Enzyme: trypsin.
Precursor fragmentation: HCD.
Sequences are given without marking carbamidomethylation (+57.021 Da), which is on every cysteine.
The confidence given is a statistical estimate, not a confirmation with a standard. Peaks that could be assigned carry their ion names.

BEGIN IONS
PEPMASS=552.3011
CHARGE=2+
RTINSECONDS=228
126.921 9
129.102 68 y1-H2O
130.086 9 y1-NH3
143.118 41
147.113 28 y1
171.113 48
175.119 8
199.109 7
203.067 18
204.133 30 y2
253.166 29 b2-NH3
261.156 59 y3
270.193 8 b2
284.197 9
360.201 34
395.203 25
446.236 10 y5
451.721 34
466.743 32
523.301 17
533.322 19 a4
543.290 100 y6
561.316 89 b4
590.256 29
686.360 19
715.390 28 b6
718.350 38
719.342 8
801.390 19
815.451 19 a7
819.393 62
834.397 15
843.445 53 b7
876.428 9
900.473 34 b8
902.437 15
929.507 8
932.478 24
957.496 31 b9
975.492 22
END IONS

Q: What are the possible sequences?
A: LRYQPGQGGK (0.99)

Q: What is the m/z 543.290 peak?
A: The ion observed at m/z 543.290 is y6. It represents the last 6 residues (PGQGGK), charge 1+.

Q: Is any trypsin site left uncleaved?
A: The missed-cleavage count is 1, with no cut after R2.

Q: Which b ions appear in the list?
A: b2, b4, b6, b7, b8 and b9.

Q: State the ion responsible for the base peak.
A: At m/z 543.290: y6, corresponding to the last 6 residues (PGQGGK), charge 1+.